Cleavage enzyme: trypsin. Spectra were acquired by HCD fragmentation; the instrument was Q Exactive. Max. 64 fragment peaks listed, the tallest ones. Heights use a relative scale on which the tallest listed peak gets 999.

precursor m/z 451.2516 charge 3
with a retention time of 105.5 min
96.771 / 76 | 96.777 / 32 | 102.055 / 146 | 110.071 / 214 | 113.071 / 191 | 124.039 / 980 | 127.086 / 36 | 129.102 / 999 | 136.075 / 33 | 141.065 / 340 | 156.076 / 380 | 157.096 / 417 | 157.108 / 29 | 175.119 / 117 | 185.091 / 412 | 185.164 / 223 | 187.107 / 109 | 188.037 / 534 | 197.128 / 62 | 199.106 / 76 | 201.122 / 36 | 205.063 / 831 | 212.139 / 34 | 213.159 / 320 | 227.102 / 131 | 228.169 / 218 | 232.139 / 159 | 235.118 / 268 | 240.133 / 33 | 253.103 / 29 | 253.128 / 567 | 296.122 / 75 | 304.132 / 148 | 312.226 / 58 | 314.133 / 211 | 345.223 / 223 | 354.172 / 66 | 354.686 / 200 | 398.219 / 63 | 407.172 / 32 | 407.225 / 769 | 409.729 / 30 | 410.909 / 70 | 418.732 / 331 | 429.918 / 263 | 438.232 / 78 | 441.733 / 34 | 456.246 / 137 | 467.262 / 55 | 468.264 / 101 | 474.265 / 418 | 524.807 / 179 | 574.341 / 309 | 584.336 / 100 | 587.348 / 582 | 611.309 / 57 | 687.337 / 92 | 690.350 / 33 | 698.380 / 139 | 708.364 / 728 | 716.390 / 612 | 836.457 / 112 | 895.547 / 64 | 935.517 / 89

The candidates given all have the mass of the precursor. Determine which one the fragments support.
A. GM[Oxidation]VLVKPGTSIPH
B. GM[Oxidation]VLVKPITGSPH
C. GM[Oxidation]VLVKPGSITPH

It is C, GM[Oxidation]VLVKPGSITPH. The b and y ions that match come to 13 for A, 13 for B and 15 for C.

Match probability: 99%
Ion assignments:
205.063	b2
708.364	y7
253.128	y2
156.076	y1
141.065	b2-CH4SO
418.732	y8++
574.341	y11++
235.118	y2-H2O
429.918	prec-CH4SO+++
110.071	imm. H
354.686	y7++
524.807	y10++
304.132	b3
456.246	int. PGSIT
836.457	y8
468.264	y9++
935.517	y9
354.172	y3
312.226	int. VLV
611.309	y6
467.262	y4
690.350	y7-H2O
240.133	b3-CH4SO
409.729	y8-H2O++